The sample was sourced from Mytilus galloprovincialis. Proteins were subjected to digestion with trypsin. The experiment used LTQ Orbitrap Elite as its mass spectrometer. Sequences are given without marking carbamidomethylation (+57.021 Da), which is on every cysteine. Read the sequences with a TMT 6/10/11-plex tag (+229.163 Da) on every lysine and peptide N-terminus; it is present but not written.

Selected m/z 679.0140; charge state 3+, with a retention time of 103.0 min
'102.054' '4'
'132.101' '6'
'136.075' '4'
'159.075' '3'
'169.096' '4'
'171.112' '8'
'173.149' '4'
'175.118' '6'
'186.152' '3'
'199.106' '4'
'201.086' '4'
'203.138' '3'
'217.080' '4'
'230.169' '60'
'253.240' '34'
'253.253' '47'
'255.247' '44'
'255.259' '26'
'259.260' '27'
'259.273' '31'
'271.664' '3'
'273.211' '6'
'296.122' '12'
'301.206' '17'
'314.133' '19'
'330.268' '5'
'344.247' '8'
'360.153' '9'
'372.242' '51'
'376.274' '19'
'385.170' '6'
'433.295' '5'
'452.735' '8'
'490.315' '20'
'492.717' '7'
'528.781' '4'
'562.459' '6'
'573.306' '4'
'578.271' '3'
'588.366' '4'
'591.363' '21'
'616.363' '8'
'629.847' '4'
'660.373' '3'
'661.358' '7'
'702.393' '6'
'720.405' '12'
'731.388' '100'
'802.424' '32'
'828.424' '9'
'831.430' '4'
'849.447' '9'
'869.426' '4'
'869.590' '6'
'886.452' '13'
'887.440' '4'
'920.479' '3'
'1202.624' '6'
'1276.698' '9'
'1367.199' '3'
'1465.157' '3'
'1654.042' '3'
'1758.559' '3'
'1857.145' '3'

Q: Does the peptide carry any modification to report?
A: Negative.

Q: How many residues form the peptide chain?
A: It contains 15 residues.

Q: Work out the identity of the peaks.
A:
- imm E, 102.054
- whole tag, 230.169
- a1, 273.211
- internal PTD-H2O, 296.122
- b1, 301.206
- internal PTD, 314.133
- a2, 344.247
- internal PFD, 360.153
- b2, 372.242
- y1, 376.274
- internal DAPT, 385.170
- y2, 490.315
- a4, 588.366
- y3, 591.363
- b4, 616.363
- y4-H2O, 702.393
- y4, 720.405
- b5, 731.388
- b6, 802.424
- y5-H2O, 831.430
- y5, 849.447
- y6, 920.479

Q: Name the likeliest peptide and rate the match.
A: AAPFDAPTDAEETNK
Est. probability: 99%

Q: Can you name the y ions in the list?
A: y1, y2, y3, y4, y5 and y6.